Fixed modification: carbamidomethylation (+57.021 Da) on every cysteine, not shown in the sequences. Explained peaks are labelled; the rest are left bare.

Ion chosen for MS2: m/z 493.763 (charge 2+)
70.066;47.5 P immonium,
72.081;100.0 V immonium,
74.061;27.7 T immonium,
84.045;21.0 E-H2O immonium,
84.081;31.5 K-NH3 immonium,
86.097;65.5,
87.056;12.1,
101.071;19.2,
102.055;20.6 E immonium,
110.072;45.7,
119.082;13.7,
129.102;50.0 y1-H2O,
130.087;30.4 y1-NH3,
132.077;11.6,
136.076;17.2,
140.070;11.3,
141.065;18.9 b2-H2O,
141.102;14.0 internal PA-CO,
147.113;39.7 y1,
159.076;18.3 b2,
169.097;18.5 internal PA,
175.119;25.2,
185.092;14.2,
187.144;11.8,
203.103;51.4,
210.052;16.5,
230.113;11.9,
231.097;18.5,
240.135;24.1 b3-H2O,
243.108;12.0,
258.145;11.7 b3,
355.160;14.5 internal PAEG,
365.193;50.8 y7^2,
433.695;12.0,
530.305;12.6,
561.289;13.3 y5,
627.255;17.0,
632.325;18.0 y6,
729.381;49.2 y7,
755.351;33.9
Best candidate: GTVPAEGVEK
Match confidence: firm, 99%
Modifications: none
Calculated monoisotopic mass: 985.5080 Da
Cleavages seen: 5 of 9
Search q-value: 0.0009
Protein match: Regulator of chromosome condensation (ran-3, Q18211)
Residues: 215-224
Observed mass: 985.511 Da

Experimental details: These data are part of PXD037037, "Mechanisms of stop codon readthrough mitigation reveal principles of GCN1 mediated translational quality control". Species in the dataset: Caenorhabditis elegans and Homo sapiens. Protein digestion was performed with trypsin. Peptides were fragmented with HCD and the spectra were recorded on Q Exactive HF.